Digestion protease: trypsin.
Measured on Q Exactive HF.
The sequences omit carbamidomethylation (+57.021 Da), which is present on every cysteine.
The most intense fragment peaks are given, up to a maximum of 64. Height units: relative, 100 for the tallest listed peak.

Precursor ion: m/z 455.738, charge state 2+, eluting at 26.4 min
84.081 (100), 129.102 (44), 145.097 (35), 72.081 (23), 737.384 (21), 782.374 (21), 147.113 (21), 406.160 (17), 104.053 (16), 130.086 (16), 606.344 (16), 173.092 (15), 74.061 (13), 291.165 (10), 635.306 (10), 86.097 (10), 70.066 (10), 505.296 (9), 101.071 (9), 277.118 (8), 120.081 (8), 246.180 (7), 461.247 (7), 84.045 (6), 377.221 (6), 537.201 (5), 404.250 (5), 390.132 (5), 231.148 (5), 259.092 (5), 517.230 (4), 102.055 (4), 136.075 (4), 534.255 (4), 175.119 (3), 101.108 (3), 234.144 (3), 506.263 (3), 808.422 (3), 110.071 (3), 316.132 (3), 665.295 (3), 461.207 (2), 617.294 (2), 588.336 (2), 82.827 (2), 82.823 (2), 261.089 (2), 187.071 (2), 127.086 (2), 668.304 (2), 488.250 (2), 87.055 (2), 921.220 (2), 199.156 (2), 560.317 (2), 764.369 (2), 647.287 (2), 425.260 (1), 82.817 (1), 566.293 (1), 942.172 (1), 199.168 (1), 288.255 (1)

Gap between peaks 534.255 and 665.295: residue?
The step is 131.040; methionine (M) has residue mass 131.040 and matches it.

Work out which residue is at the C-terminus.
K (lysine).

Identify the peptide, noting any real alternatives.
* KFEEMVK 99%

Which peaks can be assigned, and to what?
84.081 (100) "imm. K-17", 129.102 (44) "y1-18", 145.097 (35) "n/a", 72.081 (23) "imm. V", 737.384 (21) "n/a", 782.374 (21) "y6", 147.113 (21) "y1", 406.160 (17) "int. FEE", 104.053 (16) "imm. M", 130.086 (16) "y1-17", 606.344 (16) "n/a", 173.092 (15) "n/a", 74.061 (13) "n/a", 291.165 (10) "n/a", 635.306 (10) "y5", 86.097 (10) "n/a", 70.066 (10) "n/a", 505.296 (9) "n/a", 101.071 (9) "n/a", 277.118 (8) "n/a", 120.081 (8) "imm. F", 246.180 (7) "y2", 461.247 (7) "n/a", 84.045 (6) "imm. E-18", 377.221 (6) "y3", 537.201 (5) "int. FEEM", 404.250 (5) "n/a", 390.132 (5) "int. EEM", 231.148 (5) "n/a", 259.092 (5) "n/a", 517.230 (4) "b4-17", 102.055 (4) "imm. E", 136.075 (4) "n/a", 534.255 (4) "b4", 175.119 (3) "n/a", 101.108 (3) "a1", 234.144 (3) "n/a", 506.263 (3) "y4", 808.422 (3) "n/a", 110.071 (3) "n/a", 316.132 (3) "n/a", 665.295 (3) "b5", 461.207 (2) "n/a", 617.294 (2) "y5-18", 588.336 (2) "n/a", 82.827 (2) "n/a", 82.823 (2) "n/a", 261.089 (2) "n/a", 187.071 (2) "n/a", 127.086 (2) "n/a", 668.304 (2) "n/a", 488.250 (2) "y4-18", 87.055 (2) "n/a", 921.220 (2) "n/a", 199.156 (2) "n/a", 560.317 (2) "n/a", 764.369 (2) "b6", 647.287 (2) "b5-18", 425.260 (1) "n/a", 82.817 (1) "n/a", 566.293 (1) "n/a", 942.172 (1) "n/a", 199.168 (1) "n/a", 288.255 (1) "n/a"
Probably co-isolated: TAMTTLGSK (2+), giving b2 173.092, y2 234.144, y3 291.165, y4 404.250, y5 505.296, y6 606.344, y7 737.384, y8 808.422